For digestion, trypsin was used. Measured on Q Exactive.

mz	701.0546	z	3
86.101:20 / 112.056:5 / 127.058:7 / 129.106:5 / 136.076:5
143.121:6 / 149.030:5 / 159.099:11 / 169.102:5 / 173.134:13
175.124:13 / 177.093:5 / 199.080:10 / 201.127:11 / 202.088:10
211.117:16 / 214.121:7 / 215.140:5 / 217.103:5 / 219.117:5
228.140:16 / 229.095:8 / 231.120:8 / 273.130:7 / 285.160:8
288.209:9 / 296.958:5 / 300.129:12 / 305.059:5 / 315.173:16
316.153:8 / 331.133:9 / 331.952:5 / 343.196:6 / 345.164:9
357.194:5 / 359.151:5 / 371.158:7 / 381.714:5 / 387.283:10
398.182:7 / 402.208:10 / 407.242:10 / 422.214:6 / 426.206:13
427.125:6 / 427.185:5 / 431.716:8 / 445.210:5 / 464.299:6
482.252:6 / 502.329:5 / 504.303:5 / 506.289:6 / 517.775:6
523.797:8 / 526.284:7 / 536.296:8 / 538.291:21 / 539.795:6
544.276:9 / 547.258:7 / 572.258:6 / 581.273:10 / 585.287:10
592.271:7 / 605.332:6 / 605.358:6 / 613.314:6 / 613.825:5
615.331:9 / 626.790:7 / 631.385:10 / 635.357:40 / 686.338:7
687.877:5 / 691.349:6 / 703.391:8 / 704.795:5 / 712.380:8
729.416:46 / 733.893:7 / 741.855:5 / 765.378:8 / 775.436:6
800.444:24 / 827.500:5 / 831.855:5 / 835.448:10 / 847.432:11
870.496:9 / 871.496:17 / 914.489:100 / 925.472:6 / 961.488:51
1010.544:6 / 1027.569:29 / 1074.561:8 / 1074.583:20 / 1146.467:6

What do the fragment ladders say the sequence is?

The 3+ precursor at m/z 701.0546 corresponds to a neutral mass of 2100.142 Da.

y series from the C-terminal end, starting value H2O + H+ (19.018):
y1 175.124: +156.106 = R
y2 288.209: +113.085 = L/I
y3 387.283: +99.074 = V
y 729.416: +342.133 = an unresolved gap
y 800.444: +71.028 = A
y 914.489: +114.045 = N
y 1027.569: +113.080 = L/I
What is left from the last y ion to MH+: 1073.58 = an unresolved gap

b series, N-terminal residue first, counted from a proton (1.007):
b 407.242: +406.235 = an unresolved gap
b 536.296: +129.054 = E
b 635.357: +99.061 = V
b 847.432: +212.075 = a gap (could be D + P, in either order)
b 961.488: +114.056 = N
b 1074.561: +113.073 = L/I

These singly charged ions give only part of the sequence: {406.235}EV{212.075}NLLNA{342.133}VLR. L stands for leucine or isoleucine, which have the same mass.

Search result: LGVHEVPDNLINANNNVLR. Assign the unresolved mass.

406.235: LGVH, 406.233 by calculation
212.075: PD, 212.080 by calculation
342.133: NNN, 342.129 by calculation
Total: 2100.108 Da calculated, 2100.142 Da from the precursor.

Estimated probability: 99%
Assignments: 86.101 [a(1)], 143.121 [a(2)], 175.124 [y(1)], 288.209 [y(2)], 300.129 [internal NAN], 387.283 [y(3)], 407.242 [b(4)], 426.206 [internal VPDN], 536.296 [b(5)], 635.357 [b(6)], 712.380 [y(6)-17], 729.416 [y(6)], 733.893 [y(13)^2+], 800.444 [y(7)], 847.432 [b(8)], 914.489 [y(8)], 961.488 [b(9)], 1010.544 [y(9)-17], 1027.569 [y(9)], 1074.561 [b(10)]